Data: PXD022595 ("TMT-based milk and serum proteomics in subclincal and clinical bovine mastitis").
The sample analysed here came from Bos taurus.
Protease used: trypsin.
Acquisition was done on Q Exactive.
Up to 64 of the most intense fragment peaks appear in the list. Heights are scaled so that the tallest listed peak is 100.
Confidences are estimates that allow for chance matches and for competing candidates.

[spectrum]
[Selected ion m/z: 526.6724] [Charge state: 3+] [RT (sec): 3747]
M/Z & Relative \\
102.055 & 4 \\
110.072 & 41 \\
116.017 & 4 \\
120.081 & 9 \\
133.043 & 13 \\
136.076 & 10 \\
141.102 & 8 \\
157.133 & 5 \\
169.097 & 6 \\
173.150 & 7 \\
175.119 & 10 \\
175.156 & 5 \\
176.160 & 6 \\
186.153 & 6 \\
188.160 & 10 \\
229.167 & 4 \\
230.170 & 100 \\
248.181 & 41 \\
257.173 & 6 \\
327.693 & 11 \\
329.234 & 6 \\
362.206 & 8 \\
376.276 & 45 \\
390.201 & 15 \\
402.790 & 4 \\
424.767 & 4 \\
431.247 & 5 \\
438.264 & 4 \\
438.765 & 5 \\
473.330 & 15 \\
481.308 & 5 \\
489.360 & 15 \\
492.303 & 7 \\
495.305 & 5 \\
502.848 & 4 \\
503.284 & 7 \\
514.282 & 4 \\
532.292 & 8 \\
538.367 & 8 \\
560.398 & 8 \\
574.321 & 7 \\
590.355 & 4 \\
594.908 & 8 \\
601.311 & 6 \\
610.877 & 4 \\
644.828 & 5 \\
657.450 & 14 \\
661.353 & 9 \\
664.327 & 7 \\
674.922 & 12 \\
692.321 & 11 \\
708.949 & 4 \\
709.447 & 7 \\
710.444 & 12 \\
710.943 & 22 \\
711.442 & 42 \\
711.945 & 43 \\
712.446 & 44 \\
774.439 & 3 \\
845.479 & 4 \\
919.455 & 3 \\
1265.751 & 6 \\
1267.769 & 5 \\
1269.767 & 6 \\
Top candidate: [TMT6plex]-C[Carbamidomethyl]LASIAK[TMT6plex]K[TMT6plex]
Probability correct: 0.99
Lower-ranked matches: n/a
Mods: a TMT 6/10/11-plex tag on the N-terminus, carbamidomethylation on C1, a TMT 6/10/11-plex tag on K7 and a TMT 6/10/11-plex tag on K8 | Mass error: +0.7 ppm | Backbone bonds with an ion: 7 of 7 | Organism: Bos taurus | Precursor neutral mass: 1576.995 Da
Assignments:
- tag ion, 230.170
- y1, 376.276
- b1, 390.201
- imm. C(cam), 133.043
- b4, 661.353
- a1, 362.206
- y7^2+, 594.908
- y6^2+, 538.367
- b2, 503.284
- b3, 574.321
- y3^2+, 402.790
- y5^2+, 502.848
- b6, 845.479
- b5, 774.439